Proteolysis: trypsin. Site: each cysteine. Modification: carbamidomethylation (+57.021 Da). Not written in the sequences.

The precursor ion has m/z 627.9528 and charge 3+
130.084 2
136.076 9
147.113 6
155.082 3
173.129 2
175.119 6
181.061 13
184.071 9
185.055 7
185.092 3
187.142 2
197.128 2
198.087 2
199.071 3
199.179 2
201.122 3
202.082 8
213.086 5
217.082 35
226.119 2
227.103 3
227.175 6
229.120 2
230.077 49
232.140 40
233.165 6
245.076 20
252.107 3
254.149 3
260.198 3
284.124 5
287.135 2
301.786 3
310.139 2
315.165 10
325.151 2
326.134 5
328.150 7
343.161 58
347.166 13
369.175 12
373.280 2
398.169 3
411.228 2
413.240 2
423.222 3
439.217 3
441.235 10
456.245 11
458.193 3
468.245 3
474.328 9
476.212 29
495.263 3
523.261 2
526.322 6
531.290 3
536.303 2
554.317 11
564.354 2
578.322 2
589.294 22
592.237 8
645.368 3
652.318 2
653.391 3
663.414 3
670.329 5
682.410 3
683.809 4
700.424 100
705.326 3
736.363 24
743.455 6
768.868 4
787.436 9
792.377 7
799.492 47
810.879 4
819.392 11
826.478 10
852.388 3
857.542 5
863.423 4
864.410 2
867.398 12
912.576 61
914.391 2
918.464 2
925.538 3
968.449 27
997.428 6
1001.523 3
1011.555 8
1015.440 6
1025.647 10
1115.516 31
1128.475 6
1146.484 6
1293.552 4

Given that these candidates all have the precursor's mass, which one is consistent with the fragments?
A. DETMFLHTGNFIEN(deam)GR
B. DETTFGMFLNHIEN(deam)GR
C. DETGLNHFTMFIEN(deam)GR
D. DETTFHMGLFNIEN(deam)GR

The answer is C, DETGLNHFTMFIEN(deam)GR. Series b and y, matched ions: 11 for A, 9 for B, 17 for C and 9 for D.

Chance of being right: 99%
Fragment matches: 175.119 y1; 217.082 a2; 232.140 y2; 245.076 b2; 347.166 y3; 458.193 y4-H2O; 476.212 y4; 589.294 y5; 683.809 y11(2+); 736.363 y6; 768.868 y13(2+); 810.879 y14-NH3(2+); 819.392 y14(2+); 867.398 y7; 914.391 b8; 968.449 y8; 997.428 b9-H2O; 1015.440 b9; 1115.516 y9; 1128.475 b10-H2O; 1146.484 b10; 1293.552 b11